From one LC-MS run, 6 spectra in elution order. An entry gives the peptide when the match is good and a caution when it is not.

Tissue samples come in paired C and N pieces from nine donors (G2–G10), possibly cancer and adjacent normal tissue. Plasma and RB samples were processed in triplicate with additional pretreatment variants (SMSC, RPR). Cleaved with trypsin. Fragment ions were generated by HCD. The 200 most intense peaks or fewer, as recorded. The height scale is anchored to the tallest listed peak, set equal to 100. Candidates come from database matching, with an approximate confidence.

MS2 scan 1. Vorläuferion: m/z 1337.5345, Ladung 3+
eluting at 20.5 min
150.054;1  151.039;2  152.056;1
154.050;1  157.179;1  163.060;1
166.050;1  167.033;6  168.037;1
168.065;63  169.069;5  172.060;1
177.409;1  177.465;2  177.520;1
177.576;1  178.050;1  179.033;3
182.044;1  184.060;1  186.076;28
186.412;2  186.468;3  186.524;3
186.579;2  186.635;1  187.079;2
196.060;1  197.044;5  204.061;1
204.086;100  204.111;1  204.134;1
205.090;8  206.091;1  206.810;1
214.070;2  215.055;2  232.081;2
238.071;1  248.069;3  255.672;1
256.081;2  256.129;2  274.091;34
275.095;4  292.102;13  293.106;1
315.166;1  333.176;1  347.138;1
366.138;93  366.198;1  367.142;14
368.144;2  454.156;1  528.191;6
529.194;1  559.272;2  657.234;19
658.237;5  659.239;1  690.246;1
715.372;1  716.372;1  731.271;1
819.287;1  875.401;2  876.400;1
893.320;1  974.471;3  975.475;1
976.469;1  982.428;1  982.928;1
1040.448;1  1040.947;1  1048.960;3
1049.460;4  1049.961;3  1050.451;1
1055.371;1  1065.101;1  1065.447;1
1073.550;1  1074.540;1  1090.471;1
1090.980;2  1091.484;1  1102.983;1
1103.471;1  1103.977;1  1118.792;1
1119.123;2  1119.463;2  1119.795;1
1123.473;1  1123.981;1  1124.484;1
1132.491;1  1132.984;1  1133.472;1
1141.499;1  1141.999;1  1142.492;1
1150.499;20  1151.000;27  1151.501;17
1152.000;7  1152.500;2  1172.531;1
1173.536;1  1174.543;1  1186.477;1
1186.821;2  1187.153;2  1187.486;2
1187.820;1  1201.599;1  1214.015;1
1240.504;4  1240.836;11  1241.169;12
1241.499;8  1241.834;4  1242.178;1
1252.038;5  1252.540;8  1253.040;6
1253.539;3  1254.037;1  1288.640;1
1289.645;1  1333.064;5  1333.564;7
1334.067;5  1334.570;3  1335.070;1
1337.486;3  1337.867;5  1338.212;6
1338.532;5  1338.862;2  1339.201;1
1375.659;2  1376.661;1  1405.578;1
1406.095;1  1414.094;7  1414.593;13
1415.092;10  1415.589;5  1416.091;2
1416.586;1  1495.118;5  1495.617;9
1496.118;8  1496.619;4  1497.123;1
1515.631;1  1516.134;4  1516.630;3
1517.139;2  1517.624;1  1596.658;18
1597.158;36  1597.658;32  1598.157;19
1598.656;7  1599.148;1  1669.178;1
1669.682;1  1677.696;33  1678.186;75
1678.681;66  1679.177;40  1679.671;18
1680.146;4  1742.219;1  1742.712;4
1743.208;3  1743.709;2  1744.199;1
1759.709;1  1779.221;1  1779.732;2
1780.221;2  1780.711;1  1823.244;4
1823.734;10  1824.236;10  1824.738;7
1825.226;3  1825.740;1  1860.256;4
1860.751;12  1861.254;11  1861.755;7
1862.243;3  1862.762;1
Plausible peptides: {"SC[Carbamidomethyl]VC[Carbamidomethyl]TN[Glycan:HexNAc4Hex5NeuAc1]SSQVVC[Carbamidomethyl]RPEEGK": "90%"}
Modifications: carbamidomethylation on C2, carbamidomethylation on C4, an N-glycan of composition HexNAc4Hex5NeuAc1 on N6 and carbamidomethylation on C12; Bond coverage: 8 of 17
Identified fragments: oxonium HexNAc-2H2O (168.065); oxonium HexNAc-2H2O M+1 (169.069); oxonium HexNAc-H2O (186.076); oxonium HexNAc (204.086); oxonium HexNAc M+1 (205.090); oxonium HexNAc M+2 (206.091); b2 (248.069); oxonium NeuAc-H2O (274.091); oxonium NeuAc-H2O M+1 (275.095); oxonium NeuAc (292.102); oxonium NeuAc M+1 (293.106); y3-H2O (315.166); b3 (347.138); oxonium HexHexNAc (366.138); oxonium HexHexNAc M+1 (367.142); oxonium HexHexNAc M+2 (368.144); oxonium Hex2HexNAc (528.191); oxonium Hex2HexNAc M+1 (529.194); y5 (559.272); oxonium HexHexNAcNeuAc (657.234); oxonium HexHexNAcNeuAc M+1 (658.237); oxonium HexHexNAcNeuAc M+2 (659.239); y6 (715.372); y6 M+1 (716.372); y7 (875.401); y7 M+1 (876.400); y8 (974.471); y8 M+1 (975.475); y8 M+2 (976.469); Y0(2+) (1048.960); Y0(2+) M+1 (1049.460); Y0(2+) M+2 (1049.961); Y1(2+) (1150.499); Y1(2+) M+1 (1151.000); Y1(2+) M+2 (1151.501); Y1(2+) M+3 (1152.000); Y2(2+) (1252.038); Y2(2+) M+1 (1252.540); Y2(2+) M+2 (1253.040); Y2(2+) M+3 (1253.539); y11 (1288.640); y11 M+1 (1289.645); Y3(2+) (1333.064); Y3(2+) M+1 (1333.564); Y3(2+) M+2 (1334.067); Y3(2+) M+3 (1334.570); y12 (1375.659); y12 M+1 (1376.661); Y4(2+) (1414.094); Y4(2+) M+1 (1414.593); Y4(2+) M+2 (1415.092); Y4(2+) M+3 (1415.589); Y5(2+) (1495.118); Y5(2+) M+1 (1495.617); Y5(2+) M+2 (1496.118); Y5(2+) M+3 (1496.619)

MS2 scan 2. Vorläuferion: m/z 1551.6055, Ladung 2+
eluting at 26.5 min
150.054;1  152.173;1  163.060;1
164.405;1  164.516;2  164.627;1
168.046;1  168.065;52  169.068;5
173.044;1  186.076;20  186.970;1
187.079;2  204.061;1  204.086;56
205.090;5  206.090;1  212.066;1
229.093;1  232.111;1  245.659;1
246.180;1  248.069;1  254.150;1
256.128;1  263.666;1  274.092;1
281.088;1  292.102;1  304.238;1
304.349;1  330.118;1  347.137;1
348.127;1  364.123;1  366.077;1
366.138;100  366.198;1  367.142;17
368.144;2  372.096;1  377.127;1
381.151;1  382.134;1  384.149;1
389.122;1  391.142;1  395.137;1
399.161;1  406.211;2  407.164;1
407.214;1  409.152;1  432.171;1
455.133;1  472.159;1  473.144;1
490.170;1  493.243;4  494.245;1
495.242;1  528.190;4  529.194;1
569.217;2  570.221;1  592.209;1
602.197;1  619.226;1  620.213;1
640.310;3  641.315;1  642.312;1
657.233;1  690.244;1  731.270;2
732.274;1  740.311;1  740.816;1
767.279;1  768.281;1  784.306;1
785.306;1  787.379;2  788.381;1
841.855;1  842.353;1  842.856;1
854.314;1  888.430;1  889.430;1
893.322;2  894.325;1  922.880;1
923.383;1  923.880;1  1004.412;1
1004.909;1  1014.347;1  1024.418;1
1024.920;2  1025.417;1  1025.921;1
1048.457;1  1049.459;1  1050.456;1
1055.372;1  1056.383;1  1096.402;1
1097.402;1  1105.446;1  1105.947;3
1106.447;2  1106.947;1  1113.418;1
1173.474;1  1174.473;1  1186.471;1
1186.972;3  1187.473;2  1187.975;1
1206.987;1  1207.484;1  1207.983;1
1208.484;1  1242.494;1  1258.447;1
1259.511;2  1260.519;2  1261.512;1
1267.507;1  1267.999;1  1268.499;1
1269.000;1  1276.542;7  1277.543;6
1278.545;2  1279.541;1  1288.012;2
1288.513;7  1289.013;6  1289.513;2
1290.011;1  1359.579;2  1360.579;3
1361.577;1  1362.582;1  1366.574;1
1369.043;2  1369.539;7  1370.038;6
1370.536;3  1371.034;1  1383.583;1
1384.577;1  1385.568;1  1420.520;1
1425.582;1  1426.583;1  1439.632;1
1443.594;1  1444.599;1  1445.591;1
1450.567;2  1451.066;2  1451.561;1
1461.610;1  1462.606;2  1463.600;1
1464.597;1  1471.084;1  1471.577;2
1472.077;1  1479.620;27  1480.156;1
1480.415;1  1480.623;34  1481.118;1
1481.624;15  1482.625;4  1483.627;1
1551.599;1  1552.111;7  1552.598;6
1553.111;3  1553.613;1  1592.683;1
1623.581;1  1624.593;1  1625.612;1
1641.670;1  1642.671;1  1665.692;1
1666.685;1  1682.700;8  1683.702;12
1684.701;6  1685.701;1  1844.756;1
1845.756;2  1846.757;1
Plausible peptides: {"NNC[Carbamidomethyl]TFFSC[Carbamidomethyl]VK and an N-glycan of composition HexNAc5Hex5 (+1825.661 Da), position not fixed by the fragments": "90%"}
Identified fragments: oxonium HexNAc-2H2O (168.065); oxonium HexNAc-2H2O M+1 (169.068); oxonium HexNAc-H2O (186.076); oxonium HexNAc-H2O M+1 (187.079); oxonium HexNAc (204.086); oxonium HexNAc M+1 (205.090); oxonium HexNAc M+2 (206.090); int. SC[Carbamidomethyl] (248.069); int. SC[Carbamidomethyl]V (347.137); oxonium HexHexNAc (366.138); oxonium HexHexNAc M+1 (367.142); oxonium HexHexNAc M+2 (368.144); int. FSC[Carbamidomethyl]-H2O (377.127); int. C[Carbamidomethyl]TF-H2O (391.142); int. FSC[Carbamidomethyl] (395.137); y3 (406.211); y3 M+1 (407.214); int. C[Carbamidomethyl]TF (409.152); y4 (493.243); y4 M+1 (494.245); oxonium Hex2HexNAc (528.190); oxonium Hex2HexNAc M+1 (529.194); y5 (640.310); y5 M+1 (641.315); y6 (787.379); y6 M+1 (788.381); y7 (888.430); y7 M+1 (889.430); y8 (1048.457); y8 M+1 (1049.459); y8 M+2 (1050.456); Y0 (1276.542); Y0 M+1 (1277.543); Y0 M+2 (1278.545); Y0 M+3 (1279.541); Y1 (1479.620); Y1 M+1 (1480.623); Y1 M+2 (1481.624); Y1 M+3 (1482.625); precursor(2+) (1551.599); Y2 (1682.700); Y2 M+1 (1683.702); Y2 M+2 (1684.701); Y2 M+3 (1685.701); Y3 (1844.756); Y3 M+1 (1845.756); Y3 M+2 (1846.757)

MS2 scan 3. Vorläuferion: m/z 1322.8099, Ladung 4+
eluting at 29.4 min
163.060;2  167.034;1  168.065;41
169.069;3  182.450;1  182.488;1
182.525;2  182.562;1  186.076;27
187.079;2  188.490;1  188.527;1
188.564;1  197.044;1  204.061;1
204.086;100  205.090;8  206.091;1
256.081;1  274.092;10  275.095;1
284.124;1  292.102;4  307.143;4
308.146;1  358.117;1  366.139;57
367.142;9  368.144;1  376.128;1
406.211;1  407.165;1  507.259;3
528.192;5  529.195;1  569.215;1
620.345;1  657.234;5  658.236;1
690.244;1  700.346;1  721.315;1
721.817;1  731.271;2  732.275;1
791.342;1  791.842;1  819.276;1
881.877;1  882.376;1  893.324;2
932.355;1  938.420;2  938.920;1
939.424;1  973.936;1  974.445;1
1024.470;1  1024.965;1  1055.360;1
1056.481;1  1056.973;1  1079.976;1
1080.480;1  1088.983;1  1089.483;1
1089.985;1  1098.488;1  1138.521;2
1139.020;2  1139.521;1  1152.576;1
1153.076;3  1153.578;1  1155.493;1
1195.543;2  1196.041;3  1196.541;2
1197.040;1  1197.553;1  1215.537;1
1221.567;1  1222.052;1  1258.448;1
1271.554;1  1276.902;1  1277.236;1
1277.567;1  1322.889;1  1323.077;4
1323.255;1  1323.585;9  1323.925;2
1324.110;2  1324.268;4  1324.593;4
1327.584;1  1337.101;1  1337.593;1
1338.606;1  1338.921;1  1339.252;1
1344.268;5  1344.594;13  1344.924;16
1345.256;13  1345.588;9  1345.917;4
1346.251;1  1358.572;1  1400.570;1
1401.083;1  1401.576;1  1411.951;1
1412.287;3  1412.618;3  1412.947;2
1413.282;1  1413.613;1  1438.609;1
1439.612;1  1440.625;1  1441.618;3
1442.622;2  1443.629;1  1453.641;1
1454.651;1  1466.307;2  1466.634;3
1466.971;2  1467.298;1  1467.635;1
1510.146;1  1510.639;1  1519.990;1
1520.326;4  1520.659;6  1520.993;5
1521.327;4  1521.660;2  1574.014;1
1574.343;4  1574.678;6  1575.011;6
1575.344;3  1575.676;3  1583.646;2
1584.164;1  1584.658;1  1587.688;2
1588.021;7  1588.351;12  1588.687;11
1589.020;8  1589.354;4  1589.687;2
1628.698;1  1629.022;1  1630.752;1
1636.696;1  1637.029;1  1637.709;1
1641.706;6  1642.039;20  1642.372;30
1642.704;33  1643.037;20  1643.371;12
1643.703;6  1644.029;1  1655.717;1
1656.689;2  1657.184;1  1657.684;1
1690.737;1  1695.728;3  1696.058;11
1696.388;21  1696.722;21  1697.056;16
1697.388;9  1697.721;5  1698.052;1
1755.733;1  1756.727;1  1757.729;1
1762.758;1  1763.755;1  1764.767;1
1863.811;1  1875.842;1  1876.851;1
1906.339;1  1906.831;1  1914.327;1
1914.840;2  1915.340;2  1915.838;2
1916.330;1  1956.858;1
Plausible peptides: {"C[Carbamidomethyl]SQKPVTHC[Carbamidomethyl]VEDGTYLATEVNPADTC[Carbamidomethyl]C[Carbamidomethyl]NITVC[Carbamidomethyl]K carrying about 1461 Da of N-glycan of unsettled composition": "90%"}
Identified fragments: oxonium HexNAc-2H2O (168.065); oxonium HexNAc-2H2O M+1 (169.069); oxonium HexNAc-H2O (186.076); oxonium HexNAc-H2O M+1 (187.079); oxonium HexNAc (204.086); oxonium HexNAc M+1 (205.090); oxonium HexNAc M+2 (206.091); int. PAD (284.124); y2 (307.143); y2 M+1 (308.146); oxonium HexHexNAc (366.139); oxonium HexHexNAc M+1 (367.142); oxonium HexHexNAc M+2 (368.144); b3 (376.128); y3 (406.211); y4 (507.259); oxonium Hex2HexNAc (528.192); oxonium Hex2HexNAc M+1 (529.195); b16(2+) (938.420); b16(2+) M+1 (938.920); b16(2+) M+2 (939.424); b17(2+) (973.936); b17(2+) M+1 (974.445); b19(2+) (1088.983); b19(2+) M+1 (1089.483); b19(2+) M+2 (1089.985); b20(2+) (1138.521); b20(2+) M+1 (1139.020); b20(2+) M+2 (1139.521); b21(2+) (1195.543); b21(2+) M+1 (1196.041); b21(2+) M+2 (1196.541); b21(2+) M+3 (1197.040); Y1(3+) (1344.268); Y1(3+) M+1 (1344.594); Y1(3+) M+2 (1344.924); Y1(3+) M+3 (1345.256); a12 (1413.613); y12 (1438.609); y12 M+1 (1439.612); y12 M+2 (1440.625); b12 (1441.618); b12 M+1 (1442.622); b12 M+2 (1443.629); Y4(3+) (1519.990); Y4(3+) M+1 (1520.326); Y4(3+) M+2 (1520.659); Y4(3+) M+3 (1520.993); Y5(3+) (1574.014); Y5(3+) M+1 (1574.343); Y5(3+) M+2 (1574.678); Y5(3+) M+3 (1575.011)

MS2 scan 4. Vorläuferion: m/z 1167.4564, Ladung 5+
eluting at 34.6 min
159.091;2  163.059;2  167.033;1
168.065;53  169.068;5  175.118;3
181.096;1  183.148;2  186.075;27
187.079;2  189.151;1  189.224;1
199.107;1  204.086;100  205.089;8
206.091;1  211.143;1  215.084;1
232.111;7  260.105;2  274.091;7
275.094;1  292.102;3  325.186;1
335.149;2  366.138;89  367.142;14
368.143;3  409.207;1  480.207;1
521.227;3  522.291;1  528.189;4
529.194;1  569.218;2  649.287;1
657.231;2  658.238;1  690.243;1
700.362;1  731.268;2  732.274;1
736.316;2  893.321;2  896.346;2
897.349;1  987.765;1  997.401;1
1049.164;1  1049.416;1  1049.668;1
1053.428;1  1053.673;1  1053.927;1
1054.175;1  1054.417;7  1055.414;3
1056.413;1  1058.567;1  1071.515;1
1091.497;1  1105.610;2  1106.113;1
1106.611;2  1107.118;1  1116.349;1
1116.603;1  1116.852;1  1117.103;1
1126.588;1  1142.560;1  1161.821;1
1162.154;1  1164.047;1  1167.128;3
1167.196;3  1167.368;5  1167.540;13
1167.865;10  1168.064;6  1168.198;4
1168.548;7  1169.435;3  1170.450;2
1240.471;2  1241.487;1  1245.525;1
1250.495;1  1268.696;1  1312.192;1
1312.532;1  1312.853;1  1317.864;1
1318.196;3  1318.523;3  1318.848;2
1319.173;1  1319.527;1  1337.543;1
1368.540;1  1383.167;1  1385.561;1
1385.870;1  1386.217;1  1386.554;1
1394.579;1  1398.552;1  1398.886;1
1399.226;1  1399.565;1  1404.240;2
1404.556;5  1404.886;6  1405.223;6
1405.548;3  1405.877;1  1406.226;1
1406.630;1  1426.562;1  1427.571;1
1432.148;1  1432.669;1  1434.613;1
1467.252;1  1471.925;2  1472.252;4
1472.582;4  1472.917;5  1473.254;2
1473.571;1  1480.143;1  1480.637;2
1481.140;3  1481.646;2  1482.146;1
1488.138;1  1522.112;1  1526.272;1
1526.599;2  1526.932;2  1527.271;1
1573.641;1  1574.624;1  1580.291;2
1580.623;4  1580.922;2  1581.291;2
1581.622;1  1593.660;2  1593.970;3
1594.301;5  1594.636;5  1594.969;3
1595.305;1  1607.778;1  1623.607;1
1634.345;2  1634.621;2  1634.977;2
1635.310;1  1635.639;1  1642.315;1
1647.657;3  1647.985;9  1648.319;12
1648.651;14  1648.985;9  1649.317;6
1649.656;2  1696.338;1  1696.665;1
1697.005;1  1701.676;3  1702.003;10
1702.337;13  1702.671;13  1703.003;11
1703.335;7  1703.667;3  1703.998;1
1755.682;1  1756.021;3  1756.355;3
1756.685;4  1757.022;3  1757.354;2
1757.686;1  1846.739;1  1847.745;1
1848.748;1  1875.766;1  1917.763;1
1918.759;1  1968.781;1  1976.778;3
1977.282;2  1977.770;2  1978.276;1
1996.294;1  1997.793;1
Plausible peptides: no confident match

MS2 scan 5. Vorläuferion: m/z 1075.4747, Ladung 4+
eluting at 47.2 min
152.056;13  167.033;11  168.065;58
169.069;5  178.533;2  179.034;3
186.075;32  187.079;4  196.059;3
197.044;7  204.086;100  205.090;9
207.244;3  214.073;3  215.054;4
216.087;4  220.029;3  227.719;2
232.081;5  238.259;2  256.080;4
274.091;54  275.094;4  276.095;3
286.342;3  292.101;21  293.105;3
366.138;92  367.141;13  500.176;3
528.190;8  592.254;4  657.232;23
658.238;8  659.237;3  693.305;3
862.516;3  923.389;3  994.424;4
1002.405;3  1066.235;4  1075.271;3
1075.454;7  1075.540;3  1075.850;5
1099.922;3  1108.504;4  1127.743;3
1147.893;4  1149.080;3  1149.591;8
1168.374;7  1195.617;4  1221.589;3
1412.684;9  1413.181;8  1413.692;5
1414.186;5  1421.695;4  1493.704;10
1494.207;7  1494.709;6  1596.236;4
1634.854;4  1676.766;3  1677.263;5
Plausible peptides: {"FVN[Glycan:HexNAc4Hex5NeuAc2]VTIVTILAETTSDNEK": "90%"}
Modifications: an N-glycan of composition HexNAc4Hex5NeuAc2 on N3; Bond coverage: 5 of 18
Identified fragments: oxonium HexNAc-2H2O (168.065); oxonium HexNAc-2H2O M+1 (169.069); oxonium HexNAc-H2O (186.075); oxonium HexNAc-H2O M+1 (187.079); oxonium HexNAc (204.086); oxonium HexNAc M+1 (205.090); oxonium NeuAc-H2O (274.091); oxonium NeuAc-H2O M+1 (275.094); oxonium NeuAc (292.101); oxonium NeuAc M+1 (293.105); oxonium HexHexNAc (366.138); oxonium HexHexNAc M+1 (367.141); oxonium Hex2HexNAc (528.190); y5 (592.254); oxonium HexHexNAcNeuAc (657.232); oxonium HexHexNAcNeuAc M+1 (658.238); oxonium HexHexNAcNeuAc M+2 (659.237); y6 (693.305); y8 (923.389); y9 (994.424); Y1(2+) (1149.080); Y1(2+) M+1 (1149.591); Y4(2+) (1412.684); Y4(2+) M+1 (1413.181); Y4(2+) M+2 (1413.692); Y4(2+) M+3 (1414.186); Y5(2+) (1493.704); Y5(2+) M+1 (1494.207); Y5(2+) M+2 (1494.709); y15 (1634.854)

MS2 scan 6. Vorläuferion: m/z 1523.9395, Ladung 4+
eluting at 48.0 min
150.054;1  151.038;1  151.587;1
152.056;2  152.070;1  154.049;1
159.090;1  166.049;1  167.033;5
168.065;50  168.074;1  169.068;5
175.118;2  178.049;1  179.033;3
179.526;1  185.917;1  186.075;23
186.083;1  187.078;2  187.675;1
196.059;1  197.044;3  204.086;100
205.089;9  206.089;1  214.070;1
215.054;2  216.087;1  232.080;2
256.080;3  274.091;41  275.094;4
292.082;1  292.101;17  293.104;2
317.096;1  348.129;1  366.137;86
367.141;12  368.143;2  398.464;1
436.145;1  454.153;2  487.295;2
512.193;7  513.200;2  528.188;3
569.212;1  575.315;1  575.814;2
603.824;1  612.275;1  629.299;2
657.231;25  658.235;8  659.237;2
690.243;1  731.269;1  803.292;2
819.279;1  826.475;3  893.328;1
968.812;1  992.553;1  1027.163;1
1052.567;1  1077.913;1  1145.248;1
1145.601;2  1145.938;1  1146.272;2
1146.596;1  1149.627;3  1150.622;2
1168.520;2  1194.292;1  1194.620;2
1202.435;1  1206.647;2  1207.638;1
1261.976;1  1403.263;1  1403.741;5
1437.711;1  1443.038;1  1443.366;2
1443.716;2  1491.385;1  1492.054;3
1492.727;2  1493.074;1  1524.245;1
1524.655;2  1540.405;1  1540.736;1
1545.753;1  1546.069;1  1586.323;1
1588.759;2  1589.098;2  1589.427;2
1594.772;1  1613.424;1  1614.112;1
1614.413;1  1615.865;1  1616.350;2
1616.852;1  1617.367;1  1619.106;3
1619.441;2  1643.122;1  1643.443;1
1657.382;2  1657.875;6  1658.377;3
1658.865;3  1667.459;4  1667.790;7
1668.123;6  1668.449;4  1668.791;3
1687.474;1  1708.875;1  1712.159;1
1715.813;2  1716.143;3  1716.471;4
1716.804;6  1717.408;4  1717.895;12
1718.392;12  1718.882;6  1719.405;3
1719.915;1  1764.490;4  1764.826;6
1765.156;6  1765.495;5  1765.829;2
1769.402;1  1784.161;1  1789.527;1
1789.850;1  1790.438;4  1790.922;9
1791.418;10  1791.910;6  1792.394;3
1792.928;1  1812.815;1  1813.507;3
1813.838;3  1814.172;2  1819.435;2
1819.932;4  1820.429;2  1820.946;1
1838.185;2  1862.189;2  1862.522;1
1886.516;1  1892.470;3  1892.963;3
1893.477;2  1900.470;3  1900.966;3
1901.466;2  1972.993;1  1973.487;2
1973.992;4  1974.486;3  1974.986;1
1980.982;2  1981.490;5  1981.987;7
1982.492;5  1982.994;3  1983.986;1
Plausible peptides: {"TAGWNVPIGTLRPFLNWTGPPEPIEAAVAR plus an N-glycan near 2862 Da; its composition is open": "90%"}
Identified fragments: W immonium (159.090); oxonium HexNAc-2H2O (168.065); oxonium HexNAc-2H2O M+1 (169.068); y1 (175.118); oxonium HexNAc-H2O (186.075); oxonium HexNAc-H2O M+1 (187.078); oxonium HexNAc (204.086); oxonium HexNAc M+1 (205.089); oxonium NeuAc-H2O (274.091); oxonium NeuAc-H2O M+1 (275.094); oxonium NeuAc (292.101); oxonium NeuAc M+1 (293.104); oxonium HexHexNAc (366.137); oxonium HexHexNAc M+1 (367.141); oxonium HexHexNAc M+2 (368.143); y5 (487.295); oxonium HexHexNAcFuc (512.193); oxonium HexHexNAcFuc M+1 (513.200); oxonium Hex2HexNAc (528.188); y11(2+) (575.315); y11(2+) M+1 (575.814); y12(2+) (603.824); b6 (629.299); oxonium HexHexNAcNeuAc (657.231); oxonium HexHexNAcNeuAc M+1 (658.235); oxonium HexHexNAcNeuAc M+2 (659.237); y8 (826.475); y11 (1149.627); y11 M+1 (1150.622); y12 (1206.647); Y0(2+) (1615.865); Y1(2+) (1717.408); Y1+Fuc(2+) (1790.438); Y4(2+) (1980.982); Y4(2+) M+1 (1981.490); Y4(2+) M+2 (1981.987); Y4(2+) M+3 (1982.492)